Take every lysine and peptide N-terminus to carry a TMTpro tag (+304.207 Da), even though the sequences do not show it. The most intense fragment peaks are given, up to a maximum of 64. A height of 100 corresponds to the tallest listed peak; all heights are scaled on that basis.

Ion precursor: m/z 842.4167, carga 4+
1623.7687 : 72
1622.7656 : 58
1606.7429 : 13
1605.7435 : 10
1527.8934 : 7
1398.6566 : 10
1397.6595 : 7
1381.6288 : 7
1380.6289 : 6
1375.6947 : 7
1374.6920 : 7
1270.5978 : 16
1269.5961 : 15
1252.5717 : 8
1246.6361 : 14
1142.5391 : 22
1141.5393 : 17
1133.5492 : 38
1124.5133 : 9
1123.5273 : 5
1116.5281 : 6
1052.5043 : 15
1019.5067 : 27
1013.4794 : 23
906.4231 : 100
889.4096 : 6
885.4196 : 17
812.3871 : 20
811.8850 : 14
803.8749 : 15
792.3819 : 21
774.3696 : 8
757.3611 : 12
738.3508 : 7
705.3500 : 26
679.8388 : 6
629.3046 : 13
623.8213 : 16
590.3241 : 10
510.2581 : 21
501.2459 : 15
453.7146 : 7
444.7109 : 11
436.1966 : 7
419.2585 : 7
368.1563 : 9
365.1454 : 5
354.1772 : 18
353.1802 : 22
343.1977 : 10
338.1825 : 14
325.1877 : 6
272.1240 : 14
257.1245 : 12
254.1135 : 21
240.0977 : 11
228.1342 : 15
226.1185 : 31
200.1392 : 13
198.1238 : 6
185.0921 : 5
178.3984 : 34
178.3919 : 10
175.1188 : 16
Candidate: NGNDSNINIQPSSVPQQQQQQQQYYR - 0.99
Formula: C135[13C]7H221N43[15N]2O50
Precursor error: +2.0 ppm
Matched intensity: 81%
Backbone bonds with an ion: 20 of 25
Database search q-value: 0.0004
Residues whose order the peaks leave open: G2-N3, P11-V14, P15-Q16
Identified fragments: y1+ 175.1188, internal PS 185.0921, internal QP-CO 198.1238, internal NI-CO 200.1392, internal QP 226.1185, internal NI 228.1342, internal PSS-H2O 254.1135, internal QQ 257.1245, internal PSS 272.1240, internal VPQ 325.1877, y2+ 338.1825, internal PQQ 354.1772, b1+ 419.2585, y3+ 501.2459, b3+ 590.3241, y4+ 629.3046, b4+ 705.3500, internal PQQQQQ 738.3508, y5+ 757.3611, b5-H2O+ 774.3696, b5+ 792.3819, y12++ 811.8850, y12++ iso1 812.3871, y6+ 885.4196, b6+ 906.4231, y7+ 1013.4794, b7+ 1019.5067, y17-NH3++ 1052.5043, b8-NH3+ 1116.5281, y8-NH3+ 1124.5133, b8+ 1133.5492, y8+ 1141.5393, y8+ iso1 1142.5391, b9+ 1246.6361, y9-NH3+ 1252.5717, y9+ 1269.5961, y9+ iso1 1270.5978, b10+ 1374.6920, b10+ iso1 1375.6947, y10-NH3+ 1380.6289, y10-NH3+ iso1 1381.6288, y10+ 1397.6595, y10+ iso1 1398.6566, y12-NH3+ 1605.7435, y12-NH3+ iso1 1606.7429, y12+ 1622.7656, y12+ iso1 1623.7687

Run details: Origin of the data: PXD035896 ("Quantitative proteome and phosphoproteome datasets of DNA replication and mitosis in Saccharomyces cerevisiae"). The biological material was derived from Saccharomyces cerevisiae. The study profiles proteome and phosphoproteome changes during S-phase progression and mitotic arrest in budding yeast. Triplicate cultures were synchronized in G1 with alpha factor and released into fresh medium (harvested at 30 and 40 min, early and late S-phase) or into nocodazole (harvested at 90 min, mitotic arrest). Samples were multiplexed with TMT isobaric tags. The sample: strain: W303; material: cells; genotype: wild type; medium: YEPD (yeast extract, peptone, glucose); method: TMT isobaric labelling. Protease: trypsin. The technique used to fragment the peptides was HCD.